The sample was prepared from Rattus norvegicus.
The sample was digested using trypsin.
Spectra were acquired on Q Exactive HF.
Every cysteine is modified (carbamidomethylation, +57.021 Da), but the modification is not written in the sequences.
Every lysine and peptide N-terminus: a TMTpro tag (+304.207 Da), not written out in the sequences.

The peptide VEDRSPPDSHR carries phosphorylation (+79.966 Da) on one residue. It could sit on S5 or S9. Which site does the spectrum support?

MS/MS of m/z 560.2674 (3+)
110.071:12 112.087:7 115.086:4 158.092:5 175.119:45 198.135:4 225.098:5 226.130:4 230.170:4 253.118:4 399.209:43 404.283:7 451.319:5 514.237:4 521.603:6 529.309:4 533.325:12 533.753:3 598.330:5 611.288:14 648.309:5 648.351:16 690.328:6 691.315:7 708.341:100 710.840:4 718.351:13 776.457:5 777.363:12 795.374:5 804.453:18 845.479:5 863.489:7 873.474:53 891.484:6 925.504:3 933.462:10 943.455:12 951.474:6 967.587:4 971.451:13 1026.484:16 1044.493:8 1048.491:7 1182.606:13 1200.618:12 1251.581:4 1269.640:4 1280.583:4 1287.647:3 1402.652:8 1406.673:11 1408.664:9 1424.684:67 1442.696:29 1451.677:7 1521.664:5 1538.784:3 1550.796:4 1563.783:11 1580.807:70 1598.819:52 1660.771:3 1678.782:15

Answer: S5 (VEDRS[Phospho]PPDSHR). S5 accounts for y3 at 399.209, y5 at 611.288 and y6 at 708.341, which S9 cannot do.

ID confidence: firm
Annotated peaks: 110.071 [imm H]; 112.087 [imm R-NH3]; 158.092 [y1-NH3]; 175.119 [y1]; 225.098 [internal SH]; 399.209 [y3]; 404.283 [b1]; 514.237 [y4]; 533.325 [b2]; 611.288 [y5]; 648.351 [b3]; 690.328 [y6-H2O]; 691.315 [y6-NH3]; 708.341 [y6]; 776.457 [a4]; 777.363 [y7-H3PO4]; 804.453 [b4]; 873.474 [b5-H3PO4]; 933.462 [y8-H3PO4]; 943.455 [a5]; 971.451 [b5]; 1048.491 [y9-H3PO4]; 1182.606 [b8-H3PO4]; 1269.640 [b9-H3PO4]; 1280.583 [b8]; 1678.782 [p]